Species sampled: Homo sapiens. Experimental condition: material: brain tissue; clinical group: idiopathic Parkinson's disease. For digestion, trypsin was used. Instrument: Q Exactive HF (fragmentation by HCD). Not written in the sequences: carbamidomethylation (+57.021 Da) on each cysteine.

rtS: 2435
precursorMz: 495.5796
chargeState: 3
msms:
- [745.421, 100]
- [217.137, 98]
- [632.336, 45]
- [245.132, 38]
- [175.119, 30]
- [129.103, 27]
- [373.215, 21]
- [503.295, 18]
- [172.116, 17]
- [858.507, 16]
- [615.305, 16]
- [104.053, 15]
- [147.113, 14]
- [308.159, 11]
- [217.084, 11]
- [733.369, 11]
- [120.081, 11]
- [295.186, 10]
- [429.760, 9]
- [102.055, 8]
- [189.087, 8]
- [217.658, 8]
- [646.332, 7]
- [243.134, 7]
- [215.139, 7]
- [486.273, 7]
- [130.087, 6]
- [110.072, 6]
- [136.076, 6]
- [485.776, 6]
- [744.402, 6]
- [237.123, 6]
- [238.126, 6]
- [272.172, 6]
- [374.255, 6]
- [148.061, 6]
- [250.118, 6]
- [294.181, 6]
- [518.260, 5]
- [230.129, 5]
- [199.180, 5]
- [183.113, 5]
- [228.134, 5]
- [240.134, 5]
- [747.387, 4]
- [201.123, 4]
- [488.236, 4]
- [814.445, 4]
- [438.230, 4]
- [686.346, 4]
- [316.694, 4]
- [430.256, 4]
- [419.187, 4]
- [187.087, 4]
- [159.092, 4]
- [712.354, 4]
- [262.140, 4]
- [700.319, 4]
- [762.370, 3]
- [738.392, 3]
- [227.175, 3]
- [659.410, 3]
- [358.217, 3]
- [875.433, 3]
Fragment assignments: 175.119 is y1, 419.187 is y3, 518.260 is y4, 615.305 is y5, 308.159 is y5^2+, 686.346 is y6, 217.084 is b2, 700.319 is b6, 189.087 is a2, 102.055 is immonium E
Potential peptides:
#1 SEEKPEVAPVEN[Deamidated]R (prob. 80%)
Precursor neutral mass: 1483.717 Da